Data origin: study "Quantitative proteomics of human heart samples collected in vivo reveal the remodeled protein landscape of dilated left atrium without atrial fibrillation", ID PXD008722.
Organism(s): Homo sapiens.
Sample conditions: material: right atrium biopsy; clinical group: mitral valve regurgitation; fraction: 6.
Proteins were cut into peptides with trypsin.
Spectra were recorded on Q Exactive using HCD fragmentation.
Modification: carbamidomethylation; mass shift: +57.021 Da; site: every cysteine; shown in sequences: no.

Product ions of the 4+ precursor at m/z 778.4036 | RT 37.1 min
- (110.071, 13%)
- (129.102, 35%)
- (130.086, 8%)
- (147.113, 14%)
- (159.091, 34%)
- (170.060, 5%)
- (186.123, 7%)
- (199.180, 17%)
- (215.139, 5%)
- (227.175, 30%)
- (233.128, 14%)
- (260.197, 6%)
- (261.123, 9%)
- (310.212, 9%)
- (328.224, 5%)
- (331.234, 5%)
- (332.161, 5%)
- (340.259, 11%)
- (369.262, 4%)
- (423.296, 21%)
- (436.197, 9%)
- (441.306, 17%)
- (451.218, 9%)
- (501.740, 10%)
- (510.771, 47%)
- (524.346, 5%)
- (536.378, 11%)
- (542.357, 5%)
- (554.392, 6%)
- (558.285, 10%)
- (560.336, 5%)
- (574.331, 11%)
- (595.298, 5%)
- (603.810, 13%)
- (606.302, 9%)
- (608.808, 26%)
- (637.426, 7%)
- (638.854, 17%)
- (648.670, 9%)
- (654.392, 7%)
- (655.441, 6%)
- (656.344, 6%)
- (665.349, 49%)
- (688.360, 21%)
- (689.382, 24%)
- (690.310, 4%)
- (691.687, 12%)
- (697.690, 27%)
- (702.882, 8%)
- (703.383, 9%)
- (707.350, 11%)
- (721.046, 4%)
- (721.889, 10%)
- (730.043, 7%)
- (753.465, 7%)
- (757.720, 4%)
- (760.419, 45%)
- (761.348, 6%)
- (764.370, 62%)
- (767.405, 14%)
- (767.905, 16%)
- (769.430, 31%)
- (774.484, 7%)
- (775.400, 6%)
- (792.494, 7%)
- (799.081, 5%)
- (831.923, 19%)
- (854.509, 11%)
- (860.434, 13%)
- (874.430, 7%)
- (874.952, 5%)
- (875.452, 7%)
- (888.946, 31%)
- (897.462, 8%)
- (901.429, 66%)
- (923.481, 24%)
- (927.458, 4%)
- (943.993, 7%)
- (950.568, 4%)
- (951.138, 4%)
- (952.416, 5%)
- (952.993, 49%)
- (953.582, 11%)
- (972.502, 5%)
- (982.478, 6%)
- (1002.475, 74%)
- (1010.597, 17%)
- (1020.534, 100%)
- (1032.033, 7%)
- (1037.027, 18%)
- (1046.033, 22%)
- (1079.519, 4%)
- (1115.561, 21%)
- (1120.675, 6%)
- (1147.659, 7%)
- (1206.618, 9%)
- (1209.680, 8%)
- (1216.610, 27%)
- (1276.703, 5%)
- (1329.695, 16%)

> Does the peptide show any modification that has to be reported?
No modifications to list.

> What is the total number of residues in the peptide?
Residues: 29.

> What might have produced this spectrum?
VLRGVEVTVGHEQEEGGKWPYAGTAEAIK - 0.99

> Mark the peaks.
- 1020.534: y10
- 952.993: b18 2+
- 510.771: y10 2+
- 760.419: y8
- 129.102: y1-H2O
- 159.091: imm W
- 888.946: b17 2+
- 697.690: b19 3+
- 923.481: y9
- 689.382: y7
- 1046.033: b19 2+
- 831.923: b15 2+
- 1037.027: b19-H2O 2+
- 1010.597: b10
- 638.854: b12 2+
- 767.905: b14 2+ M+1
- 233.128: internal PY-CO
- 147.113: y1
- 767.405: b14 2+
- 603.810: y11 2+
- 860.434: b16 2+
- 110.071: imm H
- 953.582: b9
- 854.509: b8
- 574.331: b11 2+
- 261.123: internal PY
- 703.383: b13 2+ M+1
- 1206.618: y11
- 702.882: b13 2+
- 130.086: y1-NH3
- 753.465: b7
- 654.392: b6
- 943.993: b18-H2O 2+
- 186.123: internal GK
- 730.043: b20 3+
- 1147.659: b11
- 260.197: y2
- 982.478: y18 2+
- 1276.703: b12
- 331.234: y3
- 332.161: internal PYA
- 595.298: y11-NH3 2+
- 369.262: b3
- 951.138: b27 3+
- 927.458: b26 3+
- 1079.519: y20 2+
Likely interfering peptide: LILTLTHGTAVCTR (2+), giving b2 227.175, b3 340.259, y3 436.197, b4 441.306, b5 554.392, y5 606.302, b6 655.441, y6 707.350, y7 764.370, b7 792.494, y8 901.429, b9 950.568, y9 1002.475, y10 1115.561, b11 1120.675, y11 1216.610, y12 1329.695